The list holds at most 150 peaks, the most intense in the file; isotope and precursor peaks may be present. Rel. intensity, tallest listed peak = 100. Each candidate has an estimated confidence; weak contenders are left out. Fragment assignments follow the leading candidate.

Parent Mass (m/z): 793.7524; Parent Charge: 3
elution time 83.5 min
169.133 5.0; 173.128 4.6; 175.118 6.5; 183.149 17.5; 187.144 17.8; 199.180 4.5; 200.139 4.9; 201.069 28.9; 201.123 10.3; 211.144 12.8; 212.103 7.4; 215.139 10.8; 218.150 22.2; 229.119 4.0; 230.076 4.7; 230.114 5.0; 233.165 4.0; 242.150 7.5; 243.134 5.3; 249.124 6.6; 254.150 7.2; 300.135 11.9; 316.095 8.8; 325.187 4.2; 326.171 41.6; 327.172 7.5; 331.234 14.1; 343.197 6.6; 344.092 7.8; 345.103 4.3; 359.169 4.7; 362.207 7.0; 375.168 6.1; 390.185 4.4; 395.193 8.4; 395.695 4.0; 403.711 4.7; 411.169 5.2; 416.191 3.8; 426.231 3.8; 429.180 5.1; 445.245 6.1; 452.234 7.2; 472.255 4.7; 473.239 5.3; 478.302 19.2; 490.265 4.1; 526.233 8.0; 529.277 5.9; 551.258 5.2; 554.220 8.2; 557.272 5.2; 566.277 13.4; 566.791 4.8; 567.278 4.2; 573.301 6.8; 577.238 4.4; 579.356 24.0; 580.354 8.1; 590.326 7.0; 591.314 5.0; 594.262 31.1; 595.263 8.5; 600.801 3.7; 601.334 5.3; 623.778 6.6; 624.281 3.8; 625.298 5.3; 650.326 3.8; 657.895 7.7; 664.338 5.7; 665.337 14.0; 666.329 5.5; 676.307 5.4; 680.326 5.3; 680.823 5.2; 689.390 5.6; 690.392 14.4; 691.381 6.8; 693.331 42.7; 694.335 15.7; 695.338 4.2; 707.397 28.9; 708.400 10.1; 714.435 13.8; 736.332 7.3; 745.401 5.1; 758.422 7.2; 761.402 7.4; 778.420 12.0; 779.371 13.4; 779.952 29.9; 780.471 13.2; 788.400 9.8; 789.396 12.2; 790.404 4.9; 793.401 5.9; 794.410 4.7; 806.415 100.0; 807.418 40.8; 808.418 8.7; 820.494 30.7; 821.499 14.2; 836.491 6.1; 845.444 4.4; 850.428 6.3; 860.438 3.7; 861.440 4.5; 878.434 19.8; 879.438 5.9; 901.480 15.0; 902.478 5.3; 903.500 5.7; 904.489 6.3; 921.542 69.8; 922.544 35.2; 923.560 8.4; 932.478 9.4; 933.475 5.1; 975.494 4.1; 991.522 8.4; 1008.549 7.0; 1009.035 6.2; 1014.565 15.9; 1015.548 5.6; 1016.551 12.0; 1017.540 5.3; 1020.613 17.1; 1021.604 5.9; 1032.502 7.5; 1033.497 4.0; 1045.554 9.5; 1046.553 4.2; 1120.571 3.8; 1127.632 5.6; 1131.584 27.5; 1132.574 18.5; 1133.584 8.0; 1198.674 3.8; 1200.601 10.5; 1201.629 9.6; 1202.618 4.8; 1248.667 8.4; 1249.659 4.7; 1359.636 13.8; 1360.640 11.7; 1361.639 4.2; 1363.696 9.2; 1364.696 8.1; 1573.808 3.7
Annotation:
mz,ion
218.150,y_2 +AK
331.234,y_3 +L
478.302,y_4 +F
579.356,y_5 +T
820.494,y_7 +LQ
921.542,y_8 +T
1020.613,y_9 +V
1248.667,y_10 +C(nem)
1363.696,y_11 +D
594.262,b_6
693.331,b_7 +V
806.415,b_8 +L
403.711,b_8 2+
452.234,b_9 2+ +P
1016.551,b_10 +L
1131.584,b_11 +D
1359.636,b_12 +C(nem)
680.326,b_12 2+
201.123,y_2-NH3
689.390,y_6-H2O
778.420,y_13-H2O 2+
577.238,b_6-NH3
676.307,b_7-NH3
788.400,b_8-H2O
789.396,b_8-NH3
395.193,b_8-NH3 2+
200.139,a_3
665.337,a_7
183.149,int LP-CO
187.144,int TL-CO
211.144,int LP
212.103,int QT-H2O
215.139,int TL
229.119,int LD
230.076,int DN
230.114,int QT
242.150,int LQ
249.124,int TF
316.095,int DC(nem)-CO
325.187,int TLQ-H2O
326.171,int PLD
343.197,int TLQ
344.092,int DC(nem)
362.207,int TFL
411.169,int C(nem)VT-H2O
429.180,int C(nem)VT
490.265,int LQTF
327.172,int PLD isotope
395.695,b_8-NH3 2+ isotope
580.354,y_5 isotope
595.263,b_6 isotope
680.823,b_12 2+ isotope
694.335,b_7 isotope
695.338,b_7 2nd isotope
790.404,b_8-NH3 isotope
807.418,b_8 isotope
808.418,b_8 2nd isotope
821.499,y_7 isotope
922.544,y_8 isotope
1249.659,y_10 isotope
1360.640,b_12 isotope
1361.639,b_12 2nd isotope
1364.696,y_11 isotope
Match: VGADNHVLPLDC(nem)VTLQTFLAK
Estimated confidence: very strong, 99%
Other contenders: none found
Explained intensity: 58%
Backbone bonds with an ion: 13 of 20
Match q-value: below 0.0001
Organism: Rattus norvegicus
Measured neutral mass: 2378.235 Da

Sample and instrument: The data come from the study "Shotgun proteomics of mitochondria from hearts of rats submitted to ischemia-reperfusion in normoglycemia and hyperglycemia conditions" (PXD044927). Sample origin: Rattus norvegicus. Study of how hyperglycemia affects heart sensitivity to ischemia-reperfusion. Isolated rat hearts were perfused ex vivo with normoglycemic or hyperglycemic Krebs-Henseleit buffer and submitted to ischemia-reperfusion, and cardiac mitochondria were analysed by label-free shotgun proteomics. Sample details: material: cardiac mitochondria; treatment: ex vivo ischemia-reperfusion; medium: hyperglycemic Krebs-Henseleit buffer. Enzyme used for proteolysis: trypsin. The mass spectrometer was Q Exactive HF.